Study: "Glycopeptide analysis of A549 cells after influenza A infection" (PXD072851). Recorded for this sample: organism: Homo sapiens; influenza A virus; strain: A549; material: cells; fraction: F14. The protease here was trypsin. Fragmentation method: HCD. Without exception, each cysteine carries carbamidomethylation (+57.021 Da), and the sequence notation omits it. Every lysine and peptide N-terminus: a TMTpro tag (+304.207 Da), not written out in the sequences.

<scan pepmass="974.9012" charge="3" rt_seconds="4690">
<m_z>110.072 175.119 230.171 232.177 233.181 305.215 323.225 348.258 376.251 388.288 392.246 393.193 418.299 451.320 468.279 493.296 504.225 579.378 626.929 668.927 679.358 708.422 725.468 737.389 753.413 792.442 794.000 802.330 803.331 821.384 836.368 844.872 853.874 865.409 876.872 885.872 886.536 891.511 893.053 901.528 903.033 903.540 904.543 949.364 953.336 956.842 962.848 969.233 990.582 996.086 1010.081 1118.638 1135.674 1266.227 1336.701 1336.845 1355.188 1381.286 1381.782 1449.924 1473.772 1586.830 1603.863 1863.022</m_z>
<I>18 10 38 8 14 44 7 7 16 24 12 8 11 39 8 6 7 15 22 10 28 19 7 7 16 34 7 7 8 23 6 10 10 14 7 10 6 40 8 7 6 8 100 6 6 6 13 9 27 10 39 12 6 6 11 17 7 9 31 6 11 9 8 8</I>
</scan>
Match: STGELVVQW[Dioxidation]HLKPVEQK [high]
Molecular formula: C114[13C]21H219N27[15N]6O37; Calculated mass: 2921.6796 Da; Precursor mass error: +0.7 ppm; Matched intensity: 57%; Bond coverage: 14 of 16; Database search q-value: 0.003; Organism: Homo sapiens; Measured neutral mass: 2921.682 Da
Interpreted peaks:
* 451.320 = y1
* 579.378 = y2
* 708.422 = y3
* 904.543 = y5
* 1336.845 = y6
* 668.927 = y6++
* 1449.924 = y7
* 725.468 = y7++
* 794.000 = y8++
* 903.033 = y9++
* 1266.227 = y16++
* 392.246 = b1
* 493.296 = b2
* 679.358 = b4
* 792.442 = b5
* 891.511 = b6
* 990.582 = b7
* 1118.638 = b8
* 1336.701 = b9
* 1473.772 = b10
* 737.389 = b10++
* 1010.081 = b12++
* 886.536 = y5-H2O
* 969.233 = prec-NH3+++
* 901.528 = int(W[Dioxidation]HLK)
* 110.072 = imm. H
* 305.215 = intact tag
* 903.540 = y9++ M+1